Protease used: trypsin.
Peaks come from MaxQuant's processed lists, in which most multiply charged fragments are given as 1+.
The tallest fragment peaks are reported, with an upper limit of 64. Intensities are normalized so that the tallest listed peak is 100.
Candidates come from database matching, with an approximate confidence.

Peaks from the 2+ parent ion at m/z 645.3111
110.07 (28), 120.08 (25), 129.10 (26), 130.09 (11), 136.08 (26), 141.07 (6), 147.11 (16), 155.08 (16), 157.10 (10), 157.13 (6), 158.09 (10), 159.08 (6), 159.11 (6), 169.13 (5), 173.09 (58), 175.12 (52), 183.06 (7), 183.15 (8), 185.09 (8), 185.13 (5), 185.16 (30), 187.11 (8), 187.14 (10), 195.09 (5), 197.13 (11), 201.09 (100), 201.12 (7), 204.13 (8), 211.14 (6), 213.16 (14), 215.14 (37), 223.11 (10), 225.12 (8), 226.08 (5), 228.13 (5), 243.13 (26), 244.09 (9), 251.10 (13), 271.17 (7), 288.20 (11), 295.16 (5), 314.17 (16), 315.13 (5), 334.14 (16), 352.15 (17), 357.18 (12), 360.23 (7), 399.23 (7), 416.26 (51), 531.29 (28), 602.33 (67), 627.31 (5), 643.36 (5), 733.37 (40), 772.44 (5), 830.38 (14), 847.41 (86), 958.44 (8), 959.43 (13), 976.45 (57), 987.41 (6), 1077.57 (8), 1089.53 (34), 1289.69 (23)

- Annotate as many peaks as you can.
  158.09: y1-NH3; 173.09: a2; 175.12: y1; 201.09: b2; 215.14: internal EL-CO; 225.12: internal EL-H2O; 226.08: internal EN-H2O; 243.13: internal EL; 244.09: internal EN; 271.17: y2-NH3; 288.20: y2; 314.17: b3; 315.13: internal ADQ; 357.18: internal LEN; 399.23: y3-NH3; 416.26: y3; 531.29: y4; 602.33: y5; 733.37: y6; 830.38: y7-NH3; 847.41: y7; 958.44: y8-H2O; 959.43: y8-NH3; 976.45: y8; 1089.53: y9

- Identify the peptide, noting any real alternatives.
  AELENMADQLR, probability 99%